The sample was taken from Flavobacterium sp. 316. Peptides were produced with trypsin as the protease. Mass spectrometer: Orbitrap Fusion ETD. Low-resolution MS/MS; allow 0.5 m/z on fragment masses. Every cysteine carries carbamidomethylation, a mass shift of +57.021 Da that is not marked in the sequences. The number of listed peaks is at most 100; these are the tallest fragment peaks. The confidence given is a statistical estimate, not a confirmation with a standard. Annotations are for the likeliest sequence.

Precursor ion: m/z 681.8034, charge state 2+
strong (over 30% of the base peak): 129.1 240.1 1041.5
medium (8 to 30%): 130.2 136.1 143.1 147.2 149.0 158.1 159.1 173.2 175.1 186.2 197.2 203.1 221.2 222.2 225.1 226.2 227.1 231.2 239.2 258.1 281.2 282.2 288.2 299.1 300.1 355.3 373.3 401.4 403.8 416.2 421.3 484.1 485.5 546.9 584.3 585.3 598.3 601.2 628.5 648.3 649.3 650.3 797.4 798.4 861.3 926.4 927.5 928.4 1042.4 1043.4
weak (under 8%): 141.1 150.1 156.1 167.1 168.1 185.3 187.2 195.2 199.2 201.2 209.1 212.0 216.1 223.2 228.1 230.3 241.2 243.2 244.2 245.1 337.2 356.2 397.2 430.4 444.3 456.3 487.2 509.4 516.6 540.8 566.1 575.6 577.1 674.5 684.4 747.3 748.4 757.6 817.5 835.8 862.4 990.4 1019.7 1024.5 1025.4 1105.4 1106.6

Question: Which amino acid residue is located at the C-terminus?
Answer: Arginine (R).

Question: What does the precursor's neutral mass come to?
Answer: (m/z − 1.00728) × 2 = 1361.592 Da.

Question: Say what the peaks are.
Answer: 175.1 is y1 | 648.3 is y4 | 747.3 is y5 | 861.3 is y6 | 990.4 is y7 | 1105.4 is y8 | 258.1 is b2 | 373.3 is b3 | 1041.5 is b8 | 158.1 is y1-NH3 | 240.1 is b2-H2O | 355.3 is b3-H2O | 484.1 is b4-H2O | 598.3 is b5-H2O | 1024.5 is b8-NH3 | 230.3 is a2 | 136.1 is immonium Y | 862.4 is y6 iso1 | 1042.4 is b8 iso1 | 1106.6 is y8 iso1

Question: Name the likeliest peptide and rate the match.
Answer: EKDENVYYM[Oxidation]R
How sure: secure
Other possibilities: none

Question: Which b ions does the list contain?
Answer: b2, b3 and b8.

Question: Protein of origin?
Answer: Pyrrolo-quinoline quinone (NU08_1347, A0A444W203, Flavobacterium anhuiense), residues 396 to 405 (not unique: other genes encoding it, 2).

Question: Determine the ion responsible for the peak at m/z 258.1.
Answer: The ion at m/z 258.1 is b2, corresponding to the first 2 residues (EK), charge 1+.